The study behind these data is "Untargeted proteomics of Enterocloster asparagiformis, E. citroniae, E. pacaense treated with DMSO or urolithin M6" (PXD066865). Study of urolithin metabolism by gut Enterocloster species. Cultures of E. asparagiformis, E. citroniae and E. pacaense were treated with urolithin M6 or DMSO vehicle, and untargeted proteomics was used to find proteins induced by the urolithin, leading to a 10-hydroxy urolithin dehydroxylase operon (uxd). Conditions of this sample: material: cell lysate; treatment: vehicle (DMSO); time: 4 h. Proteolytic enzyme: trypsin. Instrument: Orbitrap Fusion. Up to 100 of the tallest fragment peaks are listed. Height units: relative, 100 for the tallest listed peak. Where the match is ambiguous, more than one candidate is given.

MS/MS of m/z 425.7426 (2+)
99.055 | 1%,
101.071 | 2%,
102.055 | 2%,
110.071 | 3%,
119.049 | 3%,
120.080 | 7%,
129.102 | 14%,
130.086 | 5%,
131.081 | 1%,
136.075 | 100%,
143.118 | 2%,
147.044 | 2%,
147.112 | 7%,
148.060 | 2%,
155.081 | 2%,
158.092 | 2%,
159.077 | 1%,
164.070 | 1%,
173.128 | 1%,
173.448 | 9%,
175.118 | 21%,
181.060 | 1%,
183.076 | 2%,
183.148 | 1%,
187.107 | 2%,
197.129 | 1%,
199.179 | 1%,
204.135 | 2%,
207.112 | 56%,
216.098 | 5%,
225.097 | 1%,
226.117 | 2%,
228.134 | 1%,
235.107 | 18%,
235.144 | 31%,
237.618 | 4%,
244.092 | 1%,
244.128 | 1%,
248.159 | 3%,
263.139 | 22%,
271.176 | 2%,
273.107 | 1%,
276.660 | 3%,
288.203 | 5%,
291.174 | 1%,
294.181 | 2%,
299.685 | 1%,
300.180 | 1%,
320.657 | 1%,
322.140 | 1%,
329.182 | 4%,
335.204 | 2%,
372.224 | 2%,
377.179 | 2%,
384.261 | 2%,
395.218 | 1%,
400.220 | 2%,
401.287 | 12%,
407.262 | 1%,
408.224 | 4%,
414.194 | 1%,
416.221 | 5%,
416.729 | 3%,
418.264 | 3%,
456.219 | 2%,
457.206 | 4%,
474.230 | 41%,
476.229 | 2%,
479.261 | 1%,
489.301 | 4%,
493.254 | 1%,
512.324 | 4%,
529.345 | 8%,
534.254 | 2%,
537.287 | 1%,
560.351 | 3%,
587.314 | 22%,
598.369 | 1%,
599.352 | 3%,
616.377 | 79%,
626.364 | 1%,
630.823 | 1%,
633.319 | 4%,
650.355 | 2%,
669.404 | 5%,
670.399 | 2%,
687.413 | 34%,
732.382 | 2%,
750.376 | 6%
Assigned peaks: 101.071 is Imm-Q; 131.081 is int AS-CO; 136.075 is Imm-Y; 158.092 is y1-NH3; 159.077 is int AS; 175.118 is y1; 207.112 is a2; 216.098 is int SQ; 235.107 is b2; 271.176 is y2-NH3; 288.203 is y2; 299.685 is y5-H2O^2; 300.180 is y5-NH3^2; 322.140 is b3; 329.182 is int SQL; 335.204 is y6-H2O^2; 384.261 is y3-NH3; 400.220 is int ASQL; 401.287 is y3; 512.324 is y4-NH3; 529.345 is y4; 598.369 is y5-H2O; 599.352 is y5-NH3; 616.377 is y5; 669.404 is y6-H2O; 687.413 is y6
ID: YASQLIR, probability 99%
Modifications: none
Formula: C38H63N11O11
Intensity explained: 58%
Cleavages seen: 6 of 6